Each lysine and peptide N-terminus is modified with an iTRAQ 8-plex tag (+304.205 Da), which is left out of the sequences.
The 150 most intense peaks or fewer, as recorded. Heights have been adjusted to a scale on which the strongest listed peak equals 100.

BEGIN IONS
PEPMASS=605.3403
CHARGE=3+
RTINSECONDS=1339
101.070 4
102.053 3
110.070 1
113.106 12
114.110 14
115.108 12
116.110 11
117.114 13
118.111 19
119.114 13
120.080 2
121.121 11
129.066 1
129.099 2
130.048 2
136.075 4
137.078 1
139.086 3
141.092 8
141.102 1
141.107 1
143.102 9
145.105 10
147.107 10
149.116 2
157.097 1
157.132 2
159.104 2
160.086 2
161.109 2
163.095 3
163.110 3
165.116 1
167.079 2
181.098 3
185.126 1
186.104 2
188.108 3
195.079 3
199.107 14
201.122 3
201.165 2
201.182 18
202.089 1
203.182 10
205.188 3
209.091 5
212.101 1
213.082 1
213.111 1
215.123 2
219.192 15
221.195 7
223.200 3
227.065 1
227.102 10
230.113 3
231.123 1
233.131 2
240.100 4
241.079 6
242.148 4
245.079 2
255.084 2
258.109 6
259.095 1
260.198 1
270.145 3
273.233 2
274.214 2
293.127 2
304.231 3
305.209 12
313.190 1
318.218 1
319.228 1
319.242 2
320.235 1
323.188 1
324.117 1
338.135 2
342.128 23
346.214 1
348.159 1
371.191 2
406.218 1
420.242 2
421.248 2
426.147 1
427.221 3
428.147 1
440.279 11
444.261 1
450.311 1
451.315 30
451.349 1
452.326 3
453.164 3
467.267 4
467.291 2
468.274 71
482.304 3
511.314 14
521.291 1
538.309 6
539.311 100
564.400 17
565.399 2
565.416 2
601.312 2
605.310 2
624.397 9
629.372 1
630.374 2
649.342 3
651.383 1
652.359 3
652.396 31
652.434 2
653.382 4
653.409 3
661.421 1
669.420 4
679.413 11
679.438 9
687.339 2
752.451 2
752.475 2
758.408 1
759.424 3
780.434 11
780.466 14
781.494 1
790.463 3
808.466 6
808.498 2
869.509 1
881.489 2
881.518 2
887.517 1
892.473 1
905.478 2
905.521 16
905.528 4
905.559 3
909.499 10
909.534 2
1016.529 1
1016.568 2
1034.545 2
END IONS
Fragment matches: 451.315: y1 +K, 564.400: y2 +L, 679.438: y3 +D, 808.466: y4 +E, 905.528: y5 +P, 1034.545: y6 +E, 468.274: b1 +Y, 539.311: b2 +A, 652.396: b3 +I, 780.466: b4 +Q, 909.499: b5 +E, 661.421: y3-H2O, 790.463: y4-H2O, 887.517: y5-H2O, 444.261: y5-H2O^2, 1016.568: y6-H2O, 521.291: b2-H2O, 892.473: b5-NH3, 440.279: a1, 511.314: a2, 624.397: a3, 157.132: int. AI-CO, 185.126: int. AI, 199.107: int. EP-CO, 209.091: int. EP-H2O, 227.102: int. EP, 230.113: int. QE-CO, 242.148: int. IQ, 258.109: int. QE, 324.117: int. PED-H2O, 342.128: int. PED, 371.191: int. IQE, 101.070: imm. Q, 102.053: imm. E, 136.075: imm. Y, 305.209: cleaved tag, 113.106: tag reporter, 114.110: tag reporter, 115.108: tag reporter, 116.110: tag reporter, 117.114: tag reporter, 118.111: tag reporter, 119.114: tag reporter, 121.121: tag reporter, 137.078: imm. Y+i, 565.399: y2+i
Match: YAIQEPEDLK [very strong, 99%]
Elemental formula: C68[13C]14H132N18[15N]2O25
Error: -5.1 ppm
Explained intensity: 63%
Backbone bonds with an ion: 9 of 9
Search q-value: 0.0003
Protein: Uncharacterized protein (TEU_09230, A0A097QVJ4)
Position in protein: 275-284
Organism: Thermococcus eurythermalis
Order not shown by the fragments: none

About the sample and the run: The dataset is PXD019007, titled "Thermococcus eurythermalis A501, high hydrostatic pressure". The biological material was derived from Thermococcus eurythermalis. Cells lysed in urea/thiourea/CHAPS, reduced, alkylated, acetone precipitated, trypsin digested, 8-plex iTRAQ labelled, pooled, SCX fractionated into 20 fractions; nano-LC C18 35 min gradient, TripleTOF 5600 IDA. Experimental condition: strain: A501; material: cells; medium: Thermococcales rich medium; genome: CP008887-CP008888. Peptides were produced with trypsin as the protease. Measured on TripleTOF 5600.